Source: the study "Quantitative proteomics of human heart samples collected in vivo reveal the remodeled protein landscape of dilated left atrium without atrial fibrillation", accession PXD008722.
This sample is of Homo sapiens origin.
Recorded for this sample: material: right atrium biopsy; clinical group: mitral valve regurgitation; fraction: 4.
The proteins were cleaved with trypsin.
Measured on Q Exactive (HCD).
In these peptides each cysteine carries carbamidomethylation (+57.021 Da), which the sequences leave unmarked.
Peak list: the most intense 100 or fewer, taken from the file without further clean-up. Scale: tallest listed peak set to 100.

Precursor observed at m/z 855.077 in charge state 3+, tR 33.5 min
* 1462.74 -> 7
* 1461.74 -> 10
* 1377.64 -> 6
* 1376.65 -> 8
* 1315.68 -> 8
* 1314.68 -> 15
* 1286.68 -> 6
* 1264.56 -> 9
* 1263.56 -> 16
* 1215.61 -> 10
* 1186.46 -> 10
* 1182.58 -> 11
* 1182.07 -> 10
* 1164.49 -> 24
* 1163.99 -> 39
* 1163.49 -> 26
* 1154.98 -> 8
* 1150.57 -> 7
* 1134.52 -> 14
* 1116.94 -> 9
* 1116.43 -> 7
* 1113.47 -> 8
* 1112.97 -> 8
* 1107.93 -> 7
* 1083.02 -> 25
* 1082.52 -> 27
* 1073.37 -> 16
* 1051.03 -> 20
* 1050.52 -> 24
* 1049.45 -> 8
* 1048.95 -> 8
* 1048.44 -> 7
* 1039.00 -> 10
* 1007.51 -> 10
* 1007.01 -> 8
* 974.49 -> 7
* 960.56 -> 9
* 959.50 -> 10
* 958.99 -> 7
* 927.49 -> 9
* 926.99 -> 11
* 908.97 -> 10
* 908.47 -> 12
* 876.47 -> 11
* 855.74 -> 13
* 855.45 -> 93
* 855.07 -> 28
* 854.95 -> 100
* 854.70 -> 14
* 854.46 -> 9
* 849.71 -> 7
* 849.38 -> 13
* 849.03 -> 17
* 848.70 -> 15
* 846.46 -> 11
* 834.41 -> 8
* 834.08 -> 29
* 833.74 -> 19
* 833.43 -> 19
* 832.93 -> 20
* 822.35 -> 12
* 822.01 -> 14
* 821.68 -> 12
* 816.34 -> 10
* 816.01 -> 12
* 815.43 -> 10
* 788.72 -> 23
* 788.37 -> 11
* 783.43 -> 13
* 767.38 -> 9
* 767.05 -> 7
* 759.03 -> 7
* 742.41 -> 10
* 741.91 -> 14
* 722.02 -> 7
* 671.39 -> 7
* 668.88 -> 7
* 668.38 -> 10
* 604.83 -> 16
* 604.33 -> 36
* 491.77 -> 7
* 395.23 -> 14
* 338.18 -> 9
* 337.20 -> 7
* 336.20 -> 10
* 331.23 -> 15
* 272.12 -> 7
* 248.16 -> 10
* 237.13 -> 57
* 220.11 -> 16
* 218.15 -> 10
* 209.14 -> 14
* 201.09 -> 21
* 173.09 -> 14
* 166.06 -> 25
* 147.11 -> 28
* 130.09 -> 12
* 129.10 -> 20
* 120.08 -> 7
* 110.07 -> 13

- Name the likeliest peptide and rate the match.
  AEAQSCTWM[Oxidation]FKPQPVDRPVGSR (0.99)

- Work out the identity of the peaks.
  671.39	y6
336.20	y6^2
491.77	y9^2
604.33	y11^2
668.38	y12^2
741.91	y13^2
815.43	y14^2
908.47	y15^2
958.99	y16^2
1039.00	y17^2
1082.52	y18^2
1182.07	y20^2
201.09	b2
272.12	b3
783.43	y14-64^2
876.47	y15-64^2
926.99	y16-64^2
1007.01	y17-64^2
1050.52	y18-64^2
173.09	a2
833.74	p-64^3
120.08	imm. F
604.83	y11^2 M+1
668.88	y12^2 M+1
742.41	y13^2 M+1
834.08	p-64^3 M+1
834.41	p-64^3 M+2
908.97	y15^2 M+1
927.49	y16-64^2 M+1
959.50	y16^2 M+1
1007.51	y17-64^2 M+1
1051.03	y18-64^2 M+1
1083.02	y18^2 M+1
1182.58	y20^2 M+1

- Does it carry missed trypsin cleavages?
  No missed sites.

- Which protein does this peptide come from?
  Xin actin-binding repeat-containing protein 1 (XIRP1, Q702N8), residues 621 to 642.